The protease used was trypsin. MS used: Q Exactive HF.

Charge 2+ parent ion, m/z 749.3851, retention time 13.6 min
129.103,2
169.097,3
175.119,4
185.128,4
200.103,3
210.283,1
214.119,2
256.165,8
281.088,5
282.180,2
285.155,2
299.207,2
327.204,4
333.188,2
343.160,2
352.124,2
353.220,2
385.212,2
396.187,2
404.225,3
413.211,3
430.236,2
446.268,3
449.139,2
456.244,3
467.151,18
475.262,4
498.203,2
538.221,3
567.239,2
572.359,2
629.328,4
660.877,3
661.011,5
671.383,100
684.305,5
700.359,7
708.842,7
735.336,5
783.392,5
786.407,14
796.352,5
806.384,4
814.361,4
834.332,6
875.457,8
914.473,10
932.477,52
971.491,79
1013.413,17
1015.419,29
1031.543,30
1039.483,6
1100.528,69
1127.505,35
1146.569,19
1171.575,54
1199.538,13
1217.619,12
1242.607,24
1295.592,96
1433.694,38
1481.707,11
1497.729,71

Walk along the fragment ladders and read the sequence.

The precursor, m/z 749.3851 with charge state 2+, has neutral mass 1496.756 Da.

Take water plus a proton (19.018) as the start and read the y series from the C-terminus:
y1 175.119: +156.101 = R
y3 333.188: +158.069 = possibly A + S, or G + T
y4 404.225: +71.037 = A
y5 475.262: +71.037 = A
y7 671.383: +196.121 = possibly P + V
y8 786.407: +115.024 = D
y9 914.473: +128.066 = Q
y10 971.491: +57.018 = G
y11 1100.528: +129.037 = E
y12 1171.575: +71.047 = A
y13 1242.607: +71.032 = A
Subtracting the last y ion from MH+: 255.16 = possibly R + V

The b series goes from the N-terminus, and its starting value is a proton (1.007):
b2 185.128: +184.121 = possibly A + L/I
b3 256.165: +71.037 = A
b4 327.204: +71.039 = A

The steps fix (184.121 Da)AAAEGQD(196.121 Da)AA(158.069 Da)R, where a mass stands for residues that they leave open.

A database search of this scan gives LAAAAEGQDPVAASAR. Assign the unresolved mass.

184.121 Da is LA, whose residues add up to 184.121.
196.121 Da is PV, whose residues add up to 196.121.
158.069 Da is SA, whose residues add up to 158.069.
The peptide's calculated mass is 1496.758 Da.

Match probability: 99%
Peaks accounted for: 175.119 -> y1 +R, 333.188 -> y3 +SA, 404.225 -> y4 +A, 475.262 -> y5 +A, 671.383 -> y7 +PV, 786.407 -> y8 +D, 914.473 -> y9 +Q, 971.491 -> y10 +G, 1100.528 -> y11 +E, 1171.575 -> y12 +A, 1242.607 -> y13 +A, 185.128 -> b2 +LA, 256.165 -> b3 +A, 327.204 -> b4 +A, 299.207 -> a4, 214.119 -> internal-AAA, 285.155 -> internal-AAAA, 343.160 -> internal-AAAE